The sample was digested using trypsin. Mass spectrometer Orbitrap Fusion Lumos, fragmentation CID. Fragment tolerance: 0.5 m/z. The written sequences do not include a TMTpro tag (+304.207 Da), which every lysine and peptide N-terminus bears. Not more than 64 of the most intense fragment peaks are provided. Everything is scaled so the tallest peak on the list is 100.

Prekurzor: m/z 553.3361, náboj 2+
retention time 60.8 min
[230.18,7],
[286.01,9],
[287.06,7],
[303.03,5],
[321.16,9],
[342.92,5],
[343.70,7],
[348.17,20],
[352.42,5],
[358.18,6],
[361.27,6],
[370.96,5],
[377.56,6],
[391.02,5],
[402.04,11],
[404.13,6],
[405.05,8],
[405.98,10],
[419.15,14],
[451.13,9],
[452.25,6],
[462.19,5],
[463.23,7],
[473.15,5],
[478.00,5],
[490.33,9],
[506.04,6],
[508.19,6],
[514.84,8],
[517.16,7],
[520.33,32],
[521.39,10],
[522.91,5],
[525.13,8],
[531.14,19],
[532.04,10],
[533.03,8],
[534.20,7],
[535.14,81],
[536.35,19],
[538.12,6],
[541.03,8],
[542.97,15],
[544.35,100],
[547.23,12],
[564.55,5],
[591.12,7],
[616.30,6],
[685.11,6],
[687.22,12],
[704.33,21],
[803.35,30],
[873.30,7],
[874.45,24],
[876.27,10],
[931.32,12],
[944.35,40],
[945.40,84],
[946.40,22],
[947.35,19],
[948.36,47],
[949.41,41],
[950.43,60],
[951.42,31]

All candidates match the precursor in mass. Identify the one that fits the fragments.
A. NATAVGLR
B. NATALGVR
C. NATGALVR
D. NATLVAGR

D = NATLVAGR. Ion matches (b and y): 7 for A, 7 for B, 7 for C and 12 for D.

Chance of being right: 99%
Annotation:
286.01 y(3)-17
303.03 y(3)
402.04 y(4)
419.15 b(1)
462.19 a(2)
473.15 b(2)-17
544.35 p-18^2
591.12 b(3)
616.30 y(6)
687.22 y(7)
704.33 b(4)
803.35 b(5)
874.45 b(6)
931.32 b(7)